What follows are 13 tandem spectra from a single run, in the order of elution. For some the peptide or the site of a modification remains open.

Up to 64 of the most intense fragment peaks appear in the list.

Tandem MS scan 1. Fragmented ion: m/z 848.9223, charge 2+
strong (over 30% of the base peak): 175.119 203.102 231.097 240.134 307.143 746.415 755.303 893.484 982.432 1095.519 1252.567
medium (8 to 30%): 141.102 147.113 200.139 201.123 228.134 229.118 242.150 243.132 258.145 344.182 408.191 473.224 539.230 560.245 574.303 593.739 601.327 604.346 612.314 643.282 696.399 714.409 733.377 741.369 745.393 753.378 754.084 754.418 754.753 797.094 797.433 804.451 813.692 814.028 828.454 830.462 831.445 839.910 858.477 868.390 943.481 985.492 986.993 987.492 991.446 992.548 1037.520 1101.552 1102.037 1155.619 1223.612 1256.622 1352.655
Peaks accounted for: y1 = 147.113 | y2 = 307.143 | y3 = 408.191 | y4 = 539.230 | y6 = 755.303 | y7 = 868.390 | y8 = 982.432 | y9 = 1095.519 | y10 = 1223.612 | y10++ = 612.314 | y11 = 1352.655 | y12++ = 733.377 | b2 = 231.097 | b3 = 344.182 | b4 = 473.224 | b6 = 714.409 | b6-H2O = 696.399 | a2 = 203.102 | precursor-NH3++ = 839.910 | LN-CO internal = 200.139 | LS internal = 201.123 | LN internal = 228.134 | EK-H2O internal = 240.134 | EI internal = 243.132 | EK internal = 258.145
Putative peptide: TEIEKLNLSEMTC[Carbamidomethyl]K at M+1 (99%)
Formula: C70H122N18O26S2
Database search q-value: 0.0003
Measured neutral mass: 1695.830 Da (M+1 peak)

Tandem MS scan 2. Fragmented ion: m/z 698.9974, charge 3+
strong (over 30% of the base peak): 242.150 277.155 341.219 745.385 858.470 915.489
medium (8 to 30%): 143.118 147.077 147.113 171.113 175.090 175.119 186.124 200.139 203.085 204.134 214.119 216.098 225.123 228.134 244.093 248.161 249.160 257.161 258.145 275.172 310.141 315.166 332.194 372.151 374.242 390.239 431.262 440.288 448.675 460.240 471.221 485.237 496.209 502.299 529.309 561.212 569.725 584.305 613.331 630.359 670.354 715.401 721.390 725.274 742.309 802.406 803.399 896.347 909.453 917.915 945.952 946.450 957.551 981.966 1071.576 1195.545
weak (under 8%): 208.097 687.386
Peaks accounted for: y1 = 147.113 | y2 = 248.161 | y4 = 460.240 | y16++ = 945.952 | b2 = 203.085 | a2 = 175.090 | y16++ isotope = 946.450
Putative peptide: MAGYLSHWKESLDDPDTK at M+2 (45%) / something else (55%)
Measured neutral mass: 2093.970 Da (M+2 peak)

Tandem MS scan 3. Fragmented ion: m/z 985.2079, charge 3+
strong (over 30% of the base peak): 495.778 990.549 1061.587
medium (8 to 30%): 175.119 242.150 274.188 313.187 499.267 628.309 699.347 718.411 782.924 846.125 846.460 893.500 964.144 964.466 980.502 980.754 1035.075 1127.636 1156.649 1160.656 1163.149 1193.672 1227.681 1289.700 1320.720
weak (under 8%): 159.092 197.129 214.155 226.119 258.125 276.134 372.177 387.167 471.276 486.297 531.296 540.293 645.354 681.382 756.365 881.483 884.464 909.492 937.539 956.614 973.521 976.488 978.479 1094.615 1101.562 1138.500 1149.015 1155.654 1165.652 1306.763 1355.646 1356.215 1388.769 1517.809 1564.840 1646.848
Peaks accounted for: y1 = 175.119 | y2 = 274.188 | y4 = 540.293 | y7 = 893.500 | y8 = 990.549 | y8++ = 495.778 | y9 = 1061.587 | y9++ = 531.296 | y10 = 1160.656 | y11 = 1289.700 | y11++ = 645.354 | y12 = 1388.769 | y13 = 1517.809 | y14 = 1646.848 | y18++ = 1035.075 | y20++ = 1127.636 | y21++ = 1163.149 | y22++ = 1227.681 | y23++ = 1320.720 | b3 = 242.150 | b4 = 313.187 | b5 = 499.267 | b6 = 628.309 | b7 = 699.347 | b8 = 756.365 | b9 = 884.464 | b12 = 1193.672 | b13 = 1306.763 | b15 = 1564.840 | b15++ = 782.924 | y8-NH3 = 973.521 | a3 = 214.155 | a5 = 471.276 | PQ internal = 226.119 | AW internal = 258.125 | IEE internal = 372.177 | AWE internal = 387.167 | PLVIEE internal = 681.382 | immonium W = 159.092
Putative peptide: AAVAWEAGKPLVIEEVEVAPPQKHEVR at M+1 (99%)
Formula: C134H214N36O39
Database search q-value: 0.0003
Measured neutral mass: 2952.602 Da (M+1 peak)

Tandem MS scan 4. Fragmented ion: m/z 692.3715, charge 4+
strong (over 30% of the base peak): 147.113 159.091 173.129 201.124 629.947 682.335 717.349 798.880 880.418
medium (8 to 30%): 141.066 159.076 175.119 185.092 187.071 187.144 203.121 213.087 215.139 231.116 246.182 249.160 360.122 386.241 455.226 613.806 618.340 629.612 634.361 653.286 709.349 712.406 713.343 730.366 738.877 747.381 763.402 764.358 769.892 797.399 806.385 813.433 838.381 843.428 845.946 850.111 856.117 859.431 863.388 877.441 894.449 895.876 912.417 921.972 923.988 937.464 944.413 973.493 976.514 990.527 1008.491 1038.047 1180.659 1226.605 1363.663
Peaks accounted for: y1 = 147.113 | y2 = 246.182 | y6 = 712.406 | y11 = 1226.605 | y11++ = 613.806 | y12 = 1363.663 | y12++ = 682.335 | y12+++ = 455.226 | y13++ = 738.877 | y15++ = 845.946 | y17++ = 923.988 | y19++ = 1038.047 | b2 = 201.124 | b9 = 976.514 | y4-NH3++ = 215.139 | y13-NH3++ = 730.366 | a2 = 173.129
Putative peptide: TVQSFKDLGVTILHGDLNDHESLVK at M+1 (90%)
Formula: C122H197N33O40
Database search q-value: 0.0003
Measured neutral mass: 2765.457 Da (M+1 peak)

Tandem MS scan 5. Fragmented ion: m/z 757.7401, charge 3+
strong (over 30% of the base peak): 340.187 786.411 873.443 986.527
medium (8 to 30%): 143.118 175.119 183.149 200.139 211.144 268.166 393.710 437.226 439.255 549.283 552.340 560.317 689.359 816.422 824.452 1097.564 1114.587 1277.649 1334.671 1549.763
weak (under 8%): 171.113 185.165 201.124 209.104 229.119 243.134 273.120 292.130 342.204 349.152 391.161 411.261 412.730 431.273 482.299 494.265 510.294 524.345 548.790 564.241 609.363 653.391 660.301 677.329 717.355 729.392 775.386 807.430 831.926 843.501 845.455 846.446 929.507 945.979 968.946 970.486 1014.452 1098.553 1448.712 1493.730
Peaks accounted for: y1 = 175.119 | y3 = 431.273 | y4 = 560.317 | y5 = 689.359 | y6 = 786.411 | y6++ = 393.710 | y7 = 873.443 | y7++ = 437.226 | y8 = 986.527 | y9 = 1114.587 | y10 = 1277.649 | y11 = 1334.671 | y12 = 1448.712 | y13 = 1549.763 | y13++ = 775.386 | y14++ = 831.926 | y16++ = 945.979 | b2 = 171.113 | b3 = 268.166 | b5 = 510.294 | b6 = 609.363 | y9-NH3 = 1097.564 | y9-H2O++ = 548.790 | y9-NH3++ = 549.283 | a2 = 143.118 | a5 = 482.299 | LP-CO internal = 183.149 | IS internal = 201.124 | LP internal = 211.144 | EV internal = 229.119 | LE internal = 243.134 | TNG internal = 273.120 | YQ internal = 292.130 | PLE internal = 340.187 | LEV internal = 342.204 | GYQ internal = 349.152 | PLEV internal = 439.255 | PLEVI internal = 552.340 | PLEVIT internal = 653.391
Putative peptide: GLPLEVITNGYQISPEEAK[Carbamidomethyl]R (70%) / something else (30%)
Measured neutral mass: 2270.198 Da

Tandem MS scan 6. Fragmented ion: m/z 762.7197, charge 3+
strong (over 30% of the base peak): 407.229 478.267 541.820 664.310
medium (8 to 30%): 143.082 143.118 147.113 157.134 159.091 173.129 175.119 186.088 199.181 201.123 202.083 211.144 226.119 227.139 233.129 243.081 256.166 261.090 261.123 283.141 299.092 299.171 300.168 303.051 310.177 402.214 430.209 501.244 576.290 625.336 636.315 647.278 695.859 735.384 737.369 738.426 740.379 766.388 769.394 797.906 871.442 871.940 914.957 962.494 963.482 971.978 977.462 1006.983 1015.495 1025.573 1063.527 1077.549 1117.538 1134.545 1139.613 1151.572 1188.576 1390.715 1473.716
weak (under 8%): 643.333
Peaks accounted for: y1 = 147.113 | y2 = 310.177 | y3 = 407.229 | y4 = 478.267 | y5 = 625.336 | y6 = 738.426 | y9 = 1025.573 | y10 = 1139.613 | y13 = 1390.715 | y13++ = 695.859 | y14++ = 769.394 | y15++ = 797.906 | y16++ = 871.442 | y17++ = 914.957 | y18++ = 971.978 | y19++ = 1015.495 | b2 = 143.082 | b3 = 256.166 | y19-NH3++ = 1006.983 | y20-NH3++ = 1063.527 | LS-CO internal = 173.129 | LS internal = 201.123 | SN internal = 202.083 | PY-CO internal = 233.129 | PY internal = 261.123 | y16++ isotope = 871.940
Putative peptide: AALSNSFGFGGHNSSIIFAPYK at M+1 (99%)
Formula: C106H153N27O30
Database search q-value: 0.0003
Measured neutral mass: 2285.137 Da (M+1 peak)

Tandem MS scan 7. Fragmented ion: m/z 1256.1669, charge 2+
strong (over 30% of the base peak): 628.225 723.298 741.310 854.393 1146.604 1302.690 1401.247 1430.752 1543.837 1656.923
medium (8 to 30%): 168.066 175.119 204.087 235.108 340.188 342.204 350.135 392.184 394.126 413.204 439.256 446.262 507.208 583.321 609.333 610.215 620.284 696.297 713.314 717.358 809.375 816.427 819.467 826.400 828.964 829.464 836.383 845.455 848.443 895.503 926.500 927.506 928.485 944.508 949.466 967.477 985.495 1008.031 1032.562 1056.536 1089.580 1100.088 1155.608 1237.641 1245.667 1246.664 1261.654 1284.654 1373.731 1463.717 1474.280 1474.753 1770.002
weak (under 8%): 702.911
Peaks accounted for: y4 = 446.262 | y5 = 583.321 | y9 = 895.503 | y10 = 1032.562 | y11 = 1089.580 | y12 = 1146.604 | y13 = 1245.667 | y14 = 1302.690 | y15 = 1373.731 | y16 = 1430.752 | y17 = 1543.837 | y18 = 1656.923 | y18++ = 828.964 | y19 = 1770.002 | b2 = 235.108 | b3 = 350.135 | b5 = 628.225 | b6 = 741.310 | b7 = 854.393 | b8 = 967.477 | b5-H2O = 610.215 | b6-H2O = 723.298 | b7-H2O = 836.383 | b8-H2O = 949.466 | a6 = 713.314 | a7 = 826.400 | DLI internal = 342.204 | YDL internal = 392.184 | DYD internal = 394.126 | DYDL internal = 507.208 | y18++ isotope = 829.464 | y13 isotope = 1246.664
Putative peptide: SFDYDLIIIGAGVGGHGAALHAVEK at M+1 (99%)
Formula: C114H176N30O34
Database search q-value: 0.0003
Measured neutral mass: 2510.319 Da (M+1 peak)

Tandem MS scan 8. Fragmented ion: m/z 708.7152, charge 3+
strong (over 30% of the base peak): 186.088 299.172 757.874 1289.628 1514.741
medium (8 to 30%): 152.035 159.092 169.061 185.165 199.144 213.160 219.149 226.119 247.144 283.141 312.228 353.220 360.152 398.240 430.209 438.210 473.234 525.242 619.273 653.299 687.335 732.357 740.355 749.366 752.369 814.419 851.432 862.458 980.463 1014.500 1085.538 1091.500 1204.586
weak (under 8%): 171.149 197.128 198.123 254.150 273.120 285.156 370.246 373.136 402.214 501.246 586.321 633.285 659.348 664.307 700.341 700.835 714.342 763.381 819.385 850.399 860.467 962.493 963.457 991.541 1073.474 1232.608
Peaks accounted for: y4 = 438.210 | y5 = 525.242 | y6 = 653.299 | y7 = 752.369 | y8 = 851.432 | y9 = 1014.500 | y10 = 1085.538 | y11 = 1232.608 | y12 = 1289.628 | y14 = 1514.741 | y14++ = 757.874 | y15++ = 814.419 | b2 = 186.088 | b3 = 299.172 | b4 = 398.240 | y2-H2O = 226.119 | y3-H2O = 283.141 | y13-H2O++ = 700.341 | y13-NH3++ = 700.835 | y14-NH3++ = 749.366 | b2-NH3 = 169.061 | a4 = 370.246 | VV-CO internal = 171.149 | LV-CO internal = 185.165 | VV internal = 199.144 | LV internal = 213.160 | LVV internal = 312.228 | PQGF internal = 430.209 | PQGFA internal = 501.246 | PQGFAY internal = 664.307
Putative peptide: GQLVVIPQGFAYVVQSHGN[Ammonia-loss]K (75%) / something else (25%)
Measured neutral mass: 2123.124 Da

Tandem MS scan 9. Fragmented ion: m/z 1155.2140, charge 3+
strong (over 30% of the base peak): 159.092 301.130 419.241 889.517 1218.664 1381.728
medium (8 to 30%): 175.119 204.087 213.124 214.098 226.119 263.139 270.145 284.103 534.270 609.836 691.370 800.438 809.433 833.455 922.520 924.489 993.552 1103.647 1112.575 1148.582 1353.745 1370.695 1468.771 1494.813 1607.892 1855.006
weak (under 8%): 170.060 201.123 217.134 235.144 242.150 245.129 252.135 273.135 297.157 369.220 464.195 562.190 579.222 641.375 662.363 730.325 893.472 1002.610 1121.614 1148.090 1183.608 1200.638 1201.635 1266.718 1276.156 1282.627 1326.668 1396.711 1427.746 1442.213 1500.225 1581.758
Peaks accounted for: y1 = 175.119 | y3 = 419.241 | y4 = 534.270 | y5 = 662.363 | y6 = 809.433 | y7 = 922.520 | y8 = 993.552 | y9 = 1121.614 | y10 = 1218.664 | y10++ = 609.836 | y11 = 1381.728 | y11++ = 691.370 | y12 = 1494.813 | y13 = 1607.892 | y19++ = 1112.575 | y20++ = 1148.090 | y21++ = 1183.608 | y23++ = 1276.156 | y24++ = 1326.668 | y27++ = 1442.213 | b2 = 301.130 | b3 = 464.195 | b4 = 579.222 | y10-NH3 = 1201.635 | b2-NH3 = 284.103 | b4-NH3 = 562.190 | a2 = 273.135 | PF-CO internal = 217.134 | PQ internal = 226.119 | PF internal = 245.129 | PQA internal = 297.157 | immonium W = 159.092 | y20++ isotope = 1148.582
Putative peptide: WNYDGSSTGQAAGEDSEVILYPQAIFKDPFR at M+2 (95%)
Formula: C156H225N39O51
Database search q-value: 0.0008
Measured neutral mass: 3462.620 Da (M+2 peak)

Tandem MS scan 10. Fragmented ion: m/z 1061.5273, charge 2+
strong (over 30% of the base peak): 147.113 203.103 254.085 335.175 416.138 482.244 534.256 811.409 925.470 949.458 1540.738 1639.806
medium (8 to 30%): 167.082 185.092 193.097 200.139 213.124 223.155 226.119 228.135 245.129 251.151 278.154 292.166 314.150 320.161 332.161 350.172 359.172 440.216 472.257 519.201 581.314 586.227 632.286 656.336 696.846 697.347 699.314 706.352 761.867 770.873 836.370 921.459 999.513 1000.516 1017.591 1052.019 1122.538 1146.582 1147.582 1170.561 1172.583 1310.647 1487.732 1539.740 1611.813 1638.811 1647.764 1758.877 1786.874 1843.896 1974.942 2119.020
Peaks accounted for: y1 = 147.113 | y2 = 278.154 | y3 = 335.175 | y4 = 482.244 | y5 = 581.314 | y7 = 811.409 | b6 = 656.336 | b9 = 999.513 | b10 = 1146.582 | b13 = 1539.740 | b14 = 1638.811 | b12-H2O++ = 696.846 | precursor-NH3++ = 1052.019 | b12-H2O++ isotope = 697.347 | b9 isotope = 1000.516 | b10 isotope = 1147.582 | b13 isotope = 1540.738 | b14 isotope = 1639.806
Putative peptide: VGDLDRTIEFYTEVFGMK at M+2 (99%)
Formula: C96H146N22O30S
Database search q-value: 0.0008
Measured neutral mass: 2121.040 Da (M+2 peak)

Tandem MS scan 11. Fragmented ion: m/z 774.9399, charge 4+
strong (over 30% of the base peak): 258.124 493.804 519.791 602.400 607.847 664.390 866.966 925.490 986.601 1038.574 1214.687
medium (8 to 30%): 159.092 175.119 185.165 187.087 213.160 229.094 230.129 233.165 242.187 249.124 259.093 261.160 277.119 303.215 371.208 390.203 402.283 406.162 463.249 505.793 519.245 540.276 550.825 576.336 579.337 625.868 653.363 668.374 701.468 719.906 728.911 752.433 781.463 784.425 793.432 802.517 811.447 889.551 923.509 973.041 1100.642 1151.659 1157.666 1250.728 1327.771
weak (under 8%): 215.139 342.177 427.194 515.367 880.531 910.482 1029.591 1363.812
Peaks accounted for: y1 = 175.119 | y2 = 303.215 | y3 = 402.283 | y4 = 515.367 | y5 = 602.400 | y6 = 701.468 | y7 = 802.517 | y8 = 889.551 | y9 = 986.601 | y9++ = 493.804 | y10 = 1100.642 | y10++ = 550.825 | y11 = 1157.666 | y11++ = 579.337 | y12 = 1214.687 | y12++ = 607.847 | y13 = 1327.771 | y13++ = 664.390 | y14++ = 728.911 | y15++ = 793.432 | y16++ = 866.966 | y17++ = 923.509 | y18++ = 973.041 | y19++ = 1029.591 | b2 = 258.124 | b3 = 371.208 | b7 = 811.447 | b8 = 925.490 | b8++ = 463.249 | b9 = 1038.574 | b9++ = 519.791 | b10 = 1151.659 | b10++ = 576.336 | b11 = 1250.728 | b11++ = 625.868 | b12 = 1363.812 | y14-H2O++ = 719.906 | y15-H2O++ = 784.425 | a2 = 230.129 | LV-CO internal = 185.165 | LV internal = 213.160 | GGN internal = 229.094 | IF-CO internal = 233.165 | LK internal = 242.187 | FE-CO internal = 249.124 | EE internal = 259.093 | IF internal = 261.160 | FE internal = 277.119 | LGGN internal = 342.177 | IFE internal = 390.203 | FEE internal = 406.162 | PSQN internal = 427.194 | IFEE internal = 519.245 | PSQNL internal = 540.276 | PSQNLL internal = 653.363 | immonium W = 159.092
Putative peptide: AWLKPSQNLLVIFEELGGNPSTVSLVKR at M+1 (99%)
Formula: C142H231N37O40
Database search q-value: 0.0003
Measured neutral mass: 3095.730 Da (M+1 peak)

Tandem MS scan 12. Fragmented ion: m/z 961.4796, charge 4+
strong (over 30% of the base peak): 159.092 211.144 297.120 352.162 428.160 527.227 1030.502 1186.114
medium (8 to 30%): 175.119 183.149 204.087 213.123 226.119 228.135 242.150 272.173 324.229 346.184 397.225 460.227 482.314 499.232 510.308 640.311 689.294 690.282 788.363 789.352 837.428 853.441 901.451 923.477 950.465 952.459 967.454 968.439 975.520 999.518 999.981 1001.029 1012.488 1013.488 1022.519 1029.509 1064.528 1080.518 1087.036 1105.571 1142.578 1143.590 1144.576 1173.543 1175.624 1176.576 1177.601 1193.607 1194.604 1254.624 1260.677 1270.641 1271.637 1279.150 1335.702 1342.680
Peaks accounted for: y1 = 175.119 | y15++ = 837.428 | y16++ = 901.451 | y18++ = 1022.519 | y19++ = 1087.036 | b3 = 242.150 | y11-H2O = 1270.641 | immonium W = 159.092 | y11-H2O isotope = 1271.637
Putative peptide: AGLEVPMSDGVLVNTWEELQGNTLAALREDEELSR at M+1 (40%) / AGLEVPMSDGVLVN[Deamidated]TWEELQGNTLAALREDEELSR (20%) / something else (40%)
Either deamidation, or the instrument picked a heavier isotope.
Measured neutral mass: 3841.889 Da (M+1 peak)

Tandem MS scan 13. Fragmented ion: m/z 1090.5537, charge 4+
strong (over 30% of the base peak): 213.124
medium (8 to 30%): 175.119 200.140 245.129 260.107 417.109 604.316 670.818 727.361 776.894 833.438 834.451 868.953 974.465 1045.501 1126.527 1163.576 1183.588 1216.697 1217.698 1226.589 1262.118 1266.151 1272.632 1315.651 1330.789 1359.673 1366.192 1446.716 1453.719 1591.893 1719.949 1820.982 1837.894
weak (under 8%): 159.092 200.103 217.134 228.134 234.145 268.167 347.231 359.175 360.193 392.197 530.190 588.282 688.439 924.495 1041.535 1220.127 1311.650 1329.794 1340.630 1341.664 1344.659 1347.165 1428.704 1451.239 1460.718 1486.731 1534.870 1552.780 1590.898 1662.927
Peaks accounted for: y7 = 834.451 | y11 = 1272.632 | y12 = 1359.673 | y13 = 1460.718 | y16 = 1837.894 | y20++ = 1126.527 | y22++ = 1226.589 | y23++ = 1262.118 | y24++ = 1311.650 | y25++ = 1347.165 | b12 = 1340.630 | b12++ = 670.818 | b13 = 1453.719 | b13++ = 727.361 | b14 = 1552.780 | b14++ = 776.894 | b15++ = 833.438 | b16++ = 868.953 | y12-H2O = 1341.664
Putative peptide: YGFTAVDRPEGFLVLAVASLGEEVTEFTSPPEDTKTLEDK at M+1 (90%)
Formula: C196H301N45O67
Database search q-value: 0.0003
Measured neutral mass: 4358.186 Da (M+1 peak)

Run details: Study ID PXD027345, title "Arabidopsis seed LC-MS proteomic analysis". Organism: Arabidopsis thaliana. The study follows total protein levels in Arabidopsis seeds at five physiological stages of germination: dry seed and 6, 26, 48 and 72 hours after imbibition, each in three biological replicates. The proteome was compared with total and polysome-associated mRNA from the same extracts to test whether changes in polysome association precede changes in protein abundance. The sample: strain: Columbia-0; material: germinating seeds; genotype: wild type; extract: total protein, chloroform/methanol precipitation, tryptic digest. Proteins were proteolysed with trypsin. How were the spectra acquired? On Q Exactive HF, using HCD.